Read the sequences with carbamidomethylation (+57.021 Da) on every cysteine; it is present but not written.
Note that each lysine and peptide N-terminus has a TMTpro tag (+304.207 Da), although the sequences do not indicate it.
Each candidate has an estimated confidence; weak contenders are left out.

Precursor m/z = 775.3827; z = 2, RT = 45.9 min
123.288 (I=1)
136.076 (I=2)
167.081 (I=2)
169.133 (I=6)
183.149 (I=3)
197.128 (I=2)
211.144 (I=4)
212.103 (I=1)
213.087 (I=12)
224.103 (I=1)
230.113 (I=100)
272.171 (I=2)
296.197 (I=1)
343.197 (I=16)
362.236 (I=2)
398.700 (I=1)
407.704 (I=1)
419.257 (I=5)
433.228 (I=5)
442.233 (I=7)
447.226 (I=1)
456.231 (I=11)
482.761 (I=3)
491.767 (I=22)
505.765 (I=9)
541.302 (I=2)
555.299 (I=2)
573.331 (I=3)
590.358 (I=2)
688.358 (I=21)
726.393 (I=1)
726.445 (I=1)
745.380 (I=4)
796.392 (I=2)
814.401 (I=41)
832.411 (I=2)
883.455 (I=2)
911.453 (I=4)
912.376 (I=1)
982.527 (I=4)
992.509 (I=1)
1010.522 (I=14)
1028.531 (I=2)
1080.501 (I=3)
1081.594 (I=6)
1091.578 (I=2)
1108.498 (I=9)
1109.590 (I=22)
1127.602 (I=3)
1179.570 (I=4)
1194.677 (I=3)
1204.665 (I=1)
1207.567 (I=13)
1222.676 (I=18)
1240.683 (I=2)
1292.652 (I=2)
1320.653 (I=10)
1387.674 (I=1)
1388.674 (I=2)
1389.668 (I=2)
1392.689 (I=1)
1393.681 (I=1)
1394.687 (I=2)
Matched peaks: 230.113: y2 | 343.197: y3 | 362.236: b1 | 419.257: b2 | 573.331: b4 | 688.358: b5 | 745.380: b6 | 912.376: b7 | 1108.498: b9 | 1207.567: b10 | 1320.653: b11 | 212.103: y2-H2O | 213.087: y2-NH3 | 814.401: b7-H3PO4 | 911.453: b8-H3PO4 | 1010.522: b9-H3PO4 | 1109.590: b10-H3PO4 | 1222.676: b11-H3PO4 | 1080.501: a9 | 1179.570: a10 | 1292.652: a11 | 726.393: precursor-H3PO4²⁺ | 169.133: int(PV-CO) | 183.149: int(LP-CO) | 197.128: int(PV) | 211.144: int(LP) | 296.197: int(PVV)
Sequence: GGPGDGS(+79.97)PVVLPN
Probability correct: 0.99
Modifications: phosphorylation on S7 | Elemental formula: C58[13C]7H106N15[15N]2O24P | Theoretical neutral mass: 1548.7510 Da | Error: -0.1 ppm | Intensity explained: 74% | Cleavages seen: 9 of 12 | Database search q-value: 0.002 | From protein: Protein dispatched homolog 2 (DISP2, A7MBM2) | Species: Homo sapiens | Peptide ends: one end was not made by the enzyme

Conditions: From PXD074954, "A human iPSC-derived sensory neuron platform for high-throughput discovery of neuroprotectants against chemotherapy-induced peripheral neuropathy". Organism(s): Homo sapiens. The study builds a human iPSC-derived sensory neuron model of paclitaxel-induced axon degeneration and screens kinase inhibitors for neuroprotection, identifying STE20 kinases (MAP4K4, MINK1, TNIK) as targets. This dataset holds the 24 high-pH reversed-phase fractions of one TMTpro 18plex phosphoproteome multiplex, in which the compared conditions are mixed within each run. Conditions of this sample: run type: fraction series; extract: Fe-NTA phosphopeptide enrichment; fraction: 19. Protein digestion was performed with trypsin. The measurements used Orbitrap Ascend as the mass spectrometer and HCD for fragmentation.